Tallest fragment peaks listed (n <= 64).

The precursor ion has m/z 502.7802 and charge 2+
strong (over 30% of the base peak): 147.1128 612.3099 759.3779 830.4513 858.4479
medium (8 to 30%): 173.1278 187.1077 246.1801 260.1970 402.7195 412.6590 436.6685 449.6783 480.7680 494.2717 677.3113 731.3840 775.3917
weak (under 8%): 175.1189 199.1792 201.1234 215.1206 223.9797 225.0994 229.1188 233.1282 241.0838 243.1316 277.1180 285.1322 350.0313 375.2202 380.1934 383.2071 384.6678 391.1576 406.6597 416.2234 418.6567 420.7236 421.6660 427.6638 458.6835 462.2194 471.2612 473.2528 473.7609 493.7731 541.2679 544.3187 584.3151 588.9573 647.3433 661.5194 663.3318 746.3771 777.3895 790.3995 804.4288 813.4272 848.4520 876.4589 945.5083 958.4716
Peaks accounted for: 147.1128 [y1 +K]; 246.1801 [y2 +V]; 848.4520 [y8]; 383.2071 [b3 +RPE]; 541.2679 [b5 +GT]; 612.3099 [b6 +A]; 759.3779 [b7 +F]; 380.1934 [b7++]; 858.4479 [b8 +V]; 420.7236 [b8-H2O++]; 584.3151 [a6]; 731.3840 [a7]; 830.4513 [a8]; 493.7731 [precursor-H2O++]; 494.2717 [precursor-NH3++]
Plausible peptides:
1) RPEGTAFVK [95%]
Formula: C45H73N13O13; Calculated monoisotopic mass: 1003.5451 Da; Mass error: +0.8 ppm; Cleavages seen: 6 of 8; Stretches of unproven order: P2-E3, G4-T5

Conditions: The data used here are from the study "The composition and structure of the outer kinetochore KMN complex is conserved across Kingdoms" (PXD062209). The biological source of the sample is Arabidopsis thaliana. Experimental condition: material: cell suspension culture; extract: GSrhino affinity purification, on-bead digest. Proteins were subjected to digestion with trypsin. MS instrument: Q Exactive.